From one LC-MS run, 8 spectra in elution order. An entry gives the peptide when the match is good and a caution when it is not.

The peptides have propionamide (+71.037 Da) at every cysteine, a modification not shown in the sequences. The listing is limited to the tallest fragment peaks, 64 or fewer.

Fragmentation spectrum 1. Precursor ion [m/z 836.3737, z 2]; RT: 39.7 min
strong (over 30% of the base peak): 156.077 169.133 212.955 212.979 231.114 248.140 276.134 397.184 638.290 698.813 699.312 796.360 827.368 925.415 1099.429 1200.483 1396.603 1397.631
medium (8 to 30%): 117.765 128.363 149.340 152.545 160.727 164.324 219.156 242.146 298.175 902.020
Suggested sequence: QFPVTCETGPGSPSGH (prob. 99%)
Intensity explained: 55%; Cleavages seen: 7 of 15; Measured neutral mass: 1670.733 Da; Peptide ends: one end was not made by the enzyme
Explained peaks:
y1	156.077
y4	397.184
y7	638.290
y9	796.360
y10	925.415
y12	1200.483
y14	1396.603
y14(2+)	698.813
b2	276.134
a2	248.140
prec-H2O(2+)	827.368
internal-PVT	298.175

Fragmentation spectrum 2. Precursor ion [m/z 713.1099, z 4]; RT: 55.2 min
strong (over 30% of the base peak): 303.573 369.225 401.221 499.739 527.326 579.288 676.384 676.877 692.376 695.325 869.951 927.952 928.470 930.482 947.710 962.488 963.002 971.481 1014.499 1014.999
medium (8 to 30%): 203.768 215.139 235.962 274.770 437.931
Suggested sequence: ELHAQLQSSDDSGQPRPSLPSEDLLK selected as M+2 (prob. 60%)
Measured neutral mass: 2848.410 Da (M+2 peak)
Explained peaks:
y7(2+)	401.221
y12(2+)	676.384
y16(2+)	869.951
y19(2+)	1014.499
b5	579.288
b6	692.376
b19-H2O(2+)	1014.999
a2	215.139

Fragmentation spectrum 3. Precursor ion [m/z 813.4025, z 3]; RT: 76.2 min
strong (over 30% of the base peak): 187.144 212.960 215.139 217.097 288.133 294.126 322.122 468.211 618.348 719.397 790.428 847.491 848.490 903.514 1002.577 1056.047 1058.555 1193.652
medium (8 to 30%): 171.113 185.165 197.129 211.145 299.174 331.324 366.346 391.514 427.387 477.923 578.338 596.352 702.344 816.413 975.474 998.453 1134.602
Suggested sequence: FCALNWEDQSAVVLATVDKEK selected as M+1 (prob. 60%) or FCALN[Deamidated]WEDQSAVVLATVDKEK (prob. 25%)
Measured neutral mass: 2437.186 Da (M+1 peak)
Explained peaks (best match):
y5	618.348
y6	719.397
y7	790.428
y8	903.514
y9	1002.577
y15(2+)	816.413
y19(2+)	1058.555
b2	322.122
y11-NH3(2+)	578.338
a2	294.126

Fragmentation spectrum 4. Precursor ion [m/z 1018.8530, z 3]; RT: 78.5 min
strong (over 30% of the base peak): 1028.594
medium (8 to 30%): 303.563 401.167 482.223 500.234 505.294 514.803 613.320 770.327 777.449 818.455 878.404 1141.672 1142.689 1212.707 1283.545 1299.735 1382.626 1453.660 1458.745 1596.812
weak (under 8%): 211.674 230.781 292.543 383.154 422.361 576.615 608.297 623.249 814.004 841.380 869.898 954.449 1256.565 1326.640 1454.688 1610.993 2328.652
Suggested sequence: EAEAVIPDHCVFASNTSALPIGE[Methyl]IATVSK (prob. 40%)
Measured neutral mass: 3053.537 Da
Explained peaks:
y5	505.294
y8	818.455
y10	1028.594
y10(2+)	514.803
y11	1141.672
y12	1212.707
y13	1299.735
b4	401.167
b5	500.234
b6	613.320
b12	1382.626
b13	1453.660
b16(2+)	878.404
b28(2+)	1454.688
b4-H2O	383.154
b5-H2O	482.223
b16-NH3(2+)	869.898
internal-PDHCVF	770.327

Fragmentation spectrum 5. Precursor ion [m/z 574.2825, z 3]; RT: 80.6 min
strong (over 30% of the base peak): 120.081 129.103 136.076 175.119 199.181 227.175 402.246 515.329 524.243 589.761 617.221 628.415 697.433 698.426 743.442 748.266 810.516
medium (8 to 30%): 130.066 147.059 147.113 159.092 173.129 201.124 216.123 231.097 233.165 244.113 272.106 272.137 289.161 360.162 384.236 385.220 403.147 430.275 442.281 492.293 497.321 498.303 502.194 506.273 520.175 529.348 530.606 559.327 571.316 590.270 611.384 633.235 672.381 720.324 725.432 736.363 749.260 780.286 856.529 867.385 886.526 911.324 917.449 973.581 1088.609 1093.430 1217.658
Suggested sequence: MPCTEDYLS[Dehydrated]LILNR (prob. 90%)
Intensity explained: 56%; Cleavages seen: 12 of 13; Measured neutral mass: 1719.826 Da
Explained peaks:
y1	175.119
y2	289.161
y3	402.246
y4	515.329
y5	628.415
y6	697.433
y7	810.516
y8	973.581
y9	1088.609
y10	1217.658
y13(3+)	530.606
b3	403.147
b5	633.235
b6	748.266
b7	911.324
b9	1093.430
y2-NH3	272.137
y3-H2O	384.236
y3-NH3	385.220
y4-H2O	497.321
y4-NH3	498.303
y5-NH3	611.384
internal-LI-CO	199.181
internal-LI	227.175
internal-TE	231.097
internal-PC-CO	244.113
internal-PC	272.106
internal-PCTE	502.194
internal-PCTED	617.221
internal-PCTEDY	780.286
immonium Y	136.076

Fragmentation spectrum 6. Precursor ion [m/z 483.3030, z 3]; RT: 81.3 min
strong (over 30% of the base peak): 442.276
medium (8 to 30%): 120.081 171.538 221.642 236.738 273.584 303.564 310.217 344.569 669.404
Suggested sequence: unknown
Measured neutral mass: 1446.887 Da

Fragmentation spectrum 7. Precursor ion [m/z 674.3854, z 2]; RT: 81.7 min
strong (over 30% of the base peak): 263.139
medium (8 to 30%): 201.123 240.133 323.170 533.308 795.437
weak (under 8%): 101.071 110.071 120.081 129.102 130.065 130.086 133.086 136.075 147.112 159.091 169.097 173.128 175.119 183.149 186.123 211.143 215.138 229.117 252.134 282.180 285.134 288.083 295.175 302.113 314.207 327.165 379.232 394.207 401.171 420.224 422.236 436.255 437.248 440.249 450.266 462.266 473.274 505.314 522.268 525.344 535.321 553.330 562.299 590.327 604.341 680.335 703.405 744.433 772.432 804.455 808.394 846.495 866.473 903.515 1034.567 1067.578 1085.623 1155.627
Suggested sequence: SILPAAPGPAPIPF (prob. 99%)
Intensity explained: 67%; Cleavages seen: 7 of 13; Measured neutral mass: 1346.756 Da; Peptide ends: one end was not made by the enzyme
Explained peaks:
y2	263.139
y4	473.274
y8	795.437
y9	866.473
y11	1034.567
b2	201.123
b3	314.207
b6	553.330
b9	804.455
b12	1085.623
b6-H2O	535.321
a2	173.128
internal-PA	169.097
internal-LP-CO	183.149
internal-LP	211.143
internal-PAA	240.133
internal-PGP	252.134
internal-LPA	282.180
internal-APGP	323.170
internal-PAPI	379.232
internal-PAAPG	394.207
internal-PGPAP	420.224
internal-PGPAPI	533.308
immonium F	120.081

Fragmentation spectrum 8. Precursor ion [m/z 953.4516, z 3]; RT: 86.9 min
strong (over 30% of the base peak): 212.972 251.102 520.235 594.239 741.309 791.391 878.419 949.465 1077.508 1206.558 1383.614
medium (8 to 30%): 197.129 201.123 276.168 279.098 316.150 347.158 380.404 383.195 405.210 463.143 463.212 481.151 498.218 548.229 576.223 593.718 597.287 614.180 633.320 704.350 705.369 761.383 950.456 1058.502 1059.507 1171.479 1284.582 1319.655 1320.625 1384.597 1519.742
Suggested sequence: DYDSLFPVADDVSLLEQASSALDETR selected as M+2 (prob. 99%)
Intensity explained: 73%; Cleavages seen: 16 of 25; Measured neutral mass: 2857.333 Da (M+2 peak)
Explained peaks:
y2	276.168
y3	405.210
y4	520.235
y5	633.320
y6	704.350
y7	791.391
y8	878.419
y9	949.465
y10	1077.508
y11	1206.558
y12	1319.655
y14	1519.742
b2	279.098
b4	481.151
b5	594.239
b6	741.309
y10-H2O	1059.507
b4-H2O	463.143
b5-H2O	576.223
a2	251.102
internal-PV	197.129
internal-SL	201.123
internal-DSL	316.150
internal-PVAD	383.195
internal-PVADD	498.218
internal-PVADDV	597.287

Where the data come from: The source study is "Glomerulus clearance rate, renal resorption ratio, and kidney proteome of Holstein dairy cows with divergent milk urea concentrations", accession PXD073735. organism=Bos taurus. The study asks why Holstein dairy cows with high milk urea concentrations have lower renal clearance of urea, uric acid and creatinine. It compares renal clearance and the kidney cortex and medulla proteome of 9 high-milk-urea cows with 9 low-milk-urea cows kept on the same diet. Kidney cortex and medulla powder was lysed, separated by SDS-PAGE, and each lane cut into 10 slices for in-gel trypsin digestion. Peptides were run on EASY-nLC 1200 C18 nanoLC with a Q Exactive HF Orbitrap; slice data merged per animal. Sample conditions: strain: German Holstein; material: kidney cortex and medulla; medium: total mixed ration, 15% crude protein. Proteolysis was carried out with trypsin. Data acquired on Q Exactive HF.